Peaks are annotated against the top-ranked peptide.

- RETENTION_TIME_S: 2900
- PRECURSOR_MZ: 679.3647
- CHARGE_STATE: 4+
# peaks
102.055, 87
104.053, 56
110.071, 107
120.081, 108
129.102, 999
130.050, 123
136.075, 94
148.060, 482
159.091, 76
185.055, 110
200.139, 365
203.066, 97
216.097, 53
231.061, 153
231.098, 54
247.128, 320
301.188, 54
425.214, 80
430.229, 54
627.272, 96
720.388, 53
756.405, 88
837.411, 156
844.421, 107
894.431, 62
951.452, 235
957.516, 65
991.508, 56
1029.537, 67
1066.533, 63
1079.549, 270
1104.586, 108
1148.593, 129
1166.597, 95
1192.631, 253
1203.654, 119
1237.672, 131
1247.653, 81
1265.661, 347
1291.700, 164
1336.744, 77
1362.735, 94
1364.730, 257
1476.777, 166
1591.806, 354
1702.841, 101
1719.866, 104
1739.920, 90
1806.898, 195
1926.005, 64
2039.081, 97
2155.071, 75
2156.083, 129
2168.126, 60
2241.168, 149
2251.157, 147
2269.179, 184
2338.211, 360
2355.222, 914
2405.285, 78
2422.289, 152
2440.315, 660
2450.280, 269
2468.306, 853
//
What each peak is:
- 2355.222: b21
- 2468.306: b22
- 2440.315: a22
- 148.060: y1
- 200.139: b2
- 2338.211: b21-NH3
- 1265.661: b11
- 247.128: y2
- 2450.280: b22-H2O
- 1364.730: b12
- 2241.168: b20
- 1237.672: a11
- 1148.593: b10-H2O
- 130.050: y1-H2O
- 120.081: imm(F)
- 110.071: imm(H)
- 844.421: b7
- 1166.597: b10
- 756.405: b13++
- 102.055: imm(E)
- 1247.653: b11-H2O
- 1336.744: a12
- 159.091: imm(W)
- 1029.537: b9
- 104.053: imm(M)
- 231.098: internal-TE
- 301.188: b3
- 430.229: b4
Match: AKTEWLDGKHVVFGKVKEGMNIVE
Estimated probability: 99%
Competing matches: none in contention
Modified residues: none | Calculated mass: 2713.4262 Da | Precursor error: +1.3 ppm | Share of listed intensity explained: 55% | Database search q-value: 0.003 | Organism: Mus musculus | Order not fixed by the main ion series: A1-K2, W5-D7, G8-K9, G14-M20

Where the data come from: Derived from Mus musculus. FACS-sorted cells or tissue homogenised in 6 M guanidine HCl, 80% acetonitrile precipitation, HLB µElution SPE, reduction and alkylation; nano-flow LC-MS/MS on Q Exactive Plus, data-dependent acquisition, PEAKS identification. Keep in mind that nobody digested this sample with a protease before measuring it.